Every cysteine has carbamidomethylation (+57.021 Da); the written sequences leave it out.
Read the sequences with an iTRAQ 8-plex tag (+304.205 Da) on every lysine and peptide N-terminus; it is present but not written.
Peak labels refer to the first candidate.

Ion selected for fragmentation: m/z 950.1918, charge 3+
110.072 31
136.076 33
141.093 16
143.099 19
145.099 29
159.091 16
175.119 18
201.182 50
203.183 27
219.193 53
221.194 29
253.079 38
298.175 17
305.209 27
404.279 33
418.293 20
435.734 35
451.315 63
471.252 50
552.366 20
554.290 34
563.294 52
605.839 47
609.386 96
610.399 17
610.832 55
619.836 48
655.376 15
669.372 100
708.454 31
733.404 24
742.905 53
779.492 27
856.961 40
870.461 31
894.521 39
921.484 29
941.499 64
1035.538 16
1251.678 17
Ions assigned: y1 +K 451.315, y2 +T 552.366, y3 +G 609.386, y4 +V 708.454, y5 +A 779.492, y6 +D 894.521, y9 +DEI 1251.678, b1 +V 404.279, b4 +AEE 733.404, b5 +H 870.461, b5 2+ 435.734, b6 +A 941.499, b6 2+ 471.252, b8 2+ +PS 563.294, b9 2+ +I 619.836, b10 2+ +V 669.372, b11 2+ +F 742.905, b13 2+ +ID 856.961, b14 2+ +E 921.484, b16 2+ +ID 1035.538, b8-H2O 2+ 554.290, b9-H2O 2+ 610.832, PSI internal 298.175, immonium H 110.072
Proposed peptide: VAEEHAPSIVFIDEIDAVGTK (confidence 99%)
Elemental formula: C114[13C]14H206N30[15N]2O40
Theoretical neutral mass: 2847.5479 Da
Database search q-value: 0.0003
From protein: 26S protease regulatory subunit 4 (C7M84_023157, A0A3R7NCQ6)
Residues: 234-254
Taxon: Penaeus vannamei
Stretches of unproven order: A2-E4, P7-S8

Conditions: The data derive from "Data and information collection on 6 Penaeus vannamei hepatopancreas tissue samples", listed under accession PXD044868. Derived from Penaeus vannamei. Experimental condition: material: hepatopancreas; treatment: white spot syndrome virus infection; time: 12 h post infection. The peptides result from digestion with trypsin. Instrument = Q Exactive HF.